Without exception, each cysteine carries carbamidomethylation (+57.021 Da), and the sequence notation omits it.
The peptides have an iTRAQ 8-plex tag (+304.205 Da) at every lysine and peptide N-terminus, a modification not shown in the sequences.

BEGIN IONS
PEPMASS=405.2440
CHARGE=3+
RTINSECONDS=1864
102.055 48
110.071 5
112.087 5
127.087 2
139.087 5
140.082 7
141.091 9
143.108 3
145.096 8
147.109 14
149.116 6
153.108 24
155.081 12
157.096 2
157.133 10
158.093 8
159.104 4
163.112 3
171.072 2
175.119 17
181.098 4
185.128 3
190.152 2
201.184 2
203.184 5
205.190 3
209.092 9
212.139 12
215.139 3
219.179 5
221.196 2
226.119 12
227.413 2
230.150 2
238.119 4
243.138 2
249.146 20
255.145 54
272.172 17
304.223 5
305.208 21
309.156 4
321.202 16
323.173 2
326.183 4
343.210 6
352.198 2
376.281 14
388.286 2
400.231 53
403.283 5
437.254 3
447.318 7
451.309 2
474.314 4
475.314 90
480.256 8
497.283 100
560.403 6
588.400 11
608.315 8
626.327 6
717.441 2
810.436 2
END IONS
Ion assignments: immonium E 102.055 | immonium R-NH3 112.087 | int. PG-CO 127.087 | int. PG 155.081 | int. AI-CO 157.133 | y1-NH3 158.093 | y1 175.119 | int. AI 185.128 | int. PGA 226.119 | y5^2 249.146 | y2-NH3 255.145 | y2 272.172 | int. PGAP 323.173 | y3-NH3 326.183 | y3 343.210 | a1 376.281 | y4 400.231 | a2 447.318 | b2 475.314 | y5-NH3 480.256 | y5 497.283 | a3 560.403 | b3 588.400 | y6-H2O 608.315 | y6 626.327 | b4 717.441 | y8 810.436
Leading candidate: VAIEPGAPR - secure, 99%
Mods: only the fixed ones; Calculated mass: 1212.7133 Da; Observed mass: 1212.710 Da; Residues the ladder does not order: none

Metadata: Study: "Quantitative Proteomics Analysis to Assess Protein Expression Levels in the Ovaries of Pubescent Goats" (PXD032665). Sample source (organism): Capra hircus. Recorded for this sample: strain: Anhui white goat; material: ovary; itraq mix: prepubertal and pubertal ovaries. Digestion enzyme: trypsin. Mass spectrometer used: Q Exactive HF.